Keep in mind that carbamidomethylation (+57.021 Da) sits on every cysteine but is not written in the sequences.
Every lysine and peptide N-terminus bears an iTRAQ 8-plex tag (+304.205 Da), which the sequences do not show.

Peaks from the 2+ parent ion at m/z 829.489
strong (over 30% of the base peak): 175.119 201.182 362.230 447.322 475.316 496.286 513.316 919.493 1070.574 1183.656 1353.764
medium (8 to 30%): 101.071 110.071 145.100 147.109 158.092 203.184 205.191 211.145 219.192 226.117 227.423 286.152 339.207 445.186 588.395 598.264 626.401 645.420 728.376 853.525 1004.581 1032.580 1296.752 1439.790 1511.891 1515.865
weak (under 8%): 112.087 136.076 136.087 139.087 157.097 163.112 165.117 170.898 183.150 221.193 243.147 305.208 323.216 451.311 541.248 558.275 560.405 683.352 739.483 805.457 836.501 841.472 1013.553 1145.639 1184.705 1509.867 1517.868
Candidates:
* GLLGCNIIPLQR (prob. 0.99)
Modified residues: only the fixed ones
Backbone bonds with an ion: 9 of 11
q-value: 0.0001
Measured neutral mass: 1656.963 Da
Residues the ladder does not order: P9-Q11
Peak assignments:
* 101.07 = imm. Q
* 112.09 = imm. R-NH3
* 158.09 = y1-NH3
* 175.12 = y1
* 183.15 = IP-CO internal
* 211.15 = IP internal
* 286.15 = y2-NH3
* 362.23 = b1
* 445.19 = LGCN internal
* 447.32 = a2
* 475.32 = b2
* 496.29 = y4-NH3
* 513.32 = y4
* 560.41 = a3
* 588.40 = b3
* 626.40 = y5
* 645.42 = b4
* 739.48 = y6
* 805.46 = b5
* 836.50 = y7-NH3
* 853.53 = y7
* 919.49 = b6
* 1004.58 = a7
* 1013.55 = y8
* 1032.58 = b7
* 1070.57 = y9
* 1183.66 = y10
* 1296.75 = y11

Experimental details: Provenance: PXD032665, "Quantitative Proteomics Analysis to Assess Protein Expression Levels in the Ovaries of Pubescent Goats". The sample material stems from Capra hircus. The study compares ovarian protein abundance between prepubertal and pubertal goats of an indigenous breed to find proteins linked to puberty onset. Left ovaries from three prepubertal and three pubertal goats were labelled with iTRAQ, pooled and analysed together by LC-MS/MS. Experimental condition: strain: Anhui white goat; material: ovary; itraq mix: prepubertal and pubertal ovaries. Digestion enzyme: trypsin. These spectra were measured on Q Exactive HF.